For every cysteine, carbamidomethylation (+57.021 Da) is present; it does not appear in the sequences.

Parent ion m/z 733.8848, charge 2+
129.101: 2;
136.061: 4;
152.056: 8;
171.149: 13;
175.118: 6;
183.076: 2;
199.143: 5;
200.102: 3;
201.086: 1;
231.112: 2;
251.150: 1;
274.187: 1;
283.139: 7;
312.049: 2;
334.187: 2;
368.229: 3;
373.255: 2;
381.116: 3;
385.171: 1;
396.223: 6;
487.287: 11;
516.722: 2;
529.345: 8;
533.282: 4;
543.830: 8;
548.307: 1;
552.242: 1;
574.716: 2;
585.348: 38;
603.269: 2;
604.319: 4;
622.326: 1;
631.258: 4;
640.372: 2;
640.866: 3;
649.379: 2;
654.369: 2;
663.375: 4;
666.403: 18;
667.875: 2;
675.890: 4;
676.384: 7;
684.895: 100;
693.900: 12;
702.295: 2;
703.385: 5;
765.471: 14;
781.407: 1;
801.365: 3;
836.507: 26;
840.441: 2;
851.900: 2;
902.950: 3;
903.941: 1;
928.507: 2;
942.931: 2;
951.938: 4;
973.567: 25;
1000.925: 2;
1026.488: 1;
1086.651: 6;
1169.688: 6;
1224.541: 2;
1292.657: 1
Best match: AQT(+79.97)LHAVHGVVVR
Posterior probability: 99%
Alternative assignments: none
Calculated mass: 1465.7555 Da
Bond coverage: 10 of 12
Neutral mass: 1465.755 Da
Annotated peaks: 175.118 is y1 | 274.187 is y2 | 373.255 is y3 | 529.345 is y5 | 666.403 is y6 | 765.471 is y7 | 836.507 is y8 | 973.567 is y9 | 487.287 is y9^2+ | 1086.651 is y10 | 543.830 is y10^2+ | 200.102 is b2 | 381.116 is b3 | 631.258 is b5 | 702.295 is b6 | 801.365 is b7 | 1292.657 is b12 | 649.379 is y6-NH3 | 1169.688 is y11-H3PO4 | 585.348 is y11-H3PO4^2+ | 183.076 is b2-NH3 | 283.139 is b3-H3PO4 | 396.223 is b4-H3PO4 | 533.282 is b5-H3PO4 | 604.319 is b6-H3PO4 | 703.385 is b7-H3PO4 | 840.441 is b8-H3PO4 | 548.307 is b11-H3PO4^2+ | 603.269 is a5 | 684.895 is prec-H3PO4^2+ | 171.149 is VV-CO internal | 199.143 is VV internal | 251.150 is LH internal

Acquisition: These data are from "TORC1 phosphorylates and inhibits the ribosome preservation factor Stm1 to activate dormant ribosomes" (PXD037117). Species in the dataset: Saccharomyces cerevisiae and Homo sapiens. Spectrometer: Orbitrap Fusion Lumos.